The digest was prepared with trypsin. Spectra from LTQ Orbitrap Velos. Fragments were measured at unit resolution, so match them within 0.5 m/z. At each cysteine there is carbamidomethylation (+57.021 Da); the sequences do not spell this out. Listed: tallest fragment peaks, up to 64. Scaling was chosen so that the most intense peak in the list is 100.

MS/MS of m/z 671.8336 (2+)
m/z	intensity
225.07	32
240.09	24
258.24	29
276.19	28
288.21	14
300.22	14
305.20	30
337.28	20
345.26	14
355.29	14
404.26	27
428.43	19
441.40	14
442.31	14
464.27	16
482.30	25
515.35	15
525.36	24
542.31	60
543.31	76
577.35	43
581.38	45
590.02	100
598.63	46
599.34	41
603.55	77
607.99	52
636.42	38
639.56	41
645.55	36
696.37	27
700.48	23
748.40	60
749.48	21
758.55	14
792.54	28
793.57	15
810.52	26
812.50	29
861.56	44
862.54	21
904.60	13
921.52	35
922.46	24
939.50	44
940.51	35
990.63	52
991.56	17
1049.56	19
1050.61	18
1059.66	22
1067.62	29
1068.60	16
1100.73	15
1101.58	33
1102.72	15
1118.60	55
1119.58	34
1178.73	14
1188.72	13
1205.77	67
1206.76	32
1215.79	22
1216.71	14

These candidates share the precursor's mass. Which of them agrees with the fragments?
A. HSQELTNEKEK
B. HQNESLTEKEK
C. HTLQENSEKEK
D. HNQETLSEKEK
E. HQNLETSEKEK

Answer: A (HSQELTNEKEK). Matched b and y ion counts: 15 for A, 10 for B, 10 for C, 10 for D and 9 for E.

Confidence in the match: 0.99
Fragment matches: 225.07 (b2), 258.24 (y2-18), 276.19 (y2), 404.26 (y3), 464.27 (b4-18), 482.30 (b4), 515.35 (y4-18), 577.35 (b5-18), 603.55 (y10(2+)), 696.37 (b6), 748.40 (y6), 749.48 (y6 isotope), 792.54 (b7-18), 793.57 (b7-18 isotope), 810.52 (b7), 861.56 (y7), 862.54 (y7 isotope), 921.52 (b8-18), 939.50 (b8), 990.63 (y8), 991.56 (y8 isotope), 1049.56 (b9-18), 1067.62 (b9), 1068.60 (b9 isotope), 1118.60 (y9), 1119.58 (y9 isotope), 1205.77 (y10), 1206.76 (y10 isotope)